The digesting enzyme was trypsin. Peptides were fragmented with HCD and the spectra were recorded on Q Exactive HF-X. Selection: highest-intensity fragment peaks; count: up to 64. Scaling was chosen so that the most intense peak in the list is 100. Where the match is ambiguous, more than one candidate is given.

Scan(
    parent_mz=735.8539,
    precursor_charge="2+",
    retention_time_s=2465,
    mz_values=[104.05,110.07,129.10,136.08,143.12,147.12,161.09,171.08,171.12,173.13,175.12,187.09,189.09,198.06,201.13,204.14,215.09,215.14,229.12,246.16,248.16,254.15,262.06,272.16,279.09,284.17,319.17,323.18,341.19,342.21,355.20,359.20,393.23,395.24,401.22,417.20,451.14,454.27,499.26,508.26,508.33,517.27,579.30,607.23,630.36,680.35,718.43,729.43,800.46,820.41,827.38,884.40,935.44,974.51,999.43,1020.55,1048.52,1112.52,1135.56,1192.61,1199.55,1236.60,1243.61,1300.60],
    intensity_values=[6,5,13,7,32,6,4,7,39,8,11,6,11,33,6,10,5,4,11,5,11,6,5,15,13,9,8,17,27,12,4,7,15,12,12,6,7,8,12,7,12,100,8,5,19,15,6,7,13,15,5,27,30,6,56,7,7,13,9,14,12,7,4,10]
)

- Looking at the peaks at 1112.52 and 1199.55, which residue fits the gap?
  The difference is 87.03, which corresponds to serine (S), residue mass 87.03.

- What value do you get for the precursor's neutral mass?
  Computed: 1469.693 Da. Method: (m/z − 1.00728) × 2.

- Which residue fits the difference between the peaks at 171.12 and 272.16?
  The residue mass of threonine (T) is 101.05, which matches the gap of 101.04.

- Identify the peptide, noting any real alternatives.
  - AVTSIDGM[Oxidation]TADFAR | 0.90

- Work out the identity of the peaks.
  y1 (175.12) | y2 (246.16) | y3 (393.23) | y4 (508.26) | y5 (579.30) | y6 (680.35) | y7 (827.38) | y8 (884.40) | y9 (999.43) | y10 (1112.52) | y11 (1199.55) | y12 (1300.60) | b2 (171.12) | b3 (272.16) | b4 (359.20) | y8-CH4SO (820.41) | y9-CH4SO (935.44) | y10-CH4SO (1048.52) | y11-CH4SO (1135.56) | y12-CH4SO (1236.60) | b3-H2O (254.15) | b4-H2O (341.19) | b5-H2O (454.27) | a2 (143.12) | internal TSID (417.20) | Imm-M (104.05)
Looks chimeric with: M[Oxidation]MGDGYAVIPTDGK/2 at m/z 735.85, with y1 (147.12) | y2 (204.14) | b2 (279.09) | y3 (319.17) | b4 (451.14) | y5 (517.27) | y6 (630.36) | y8 (800.46) | y10 (1020.55) | y12 (1192.61)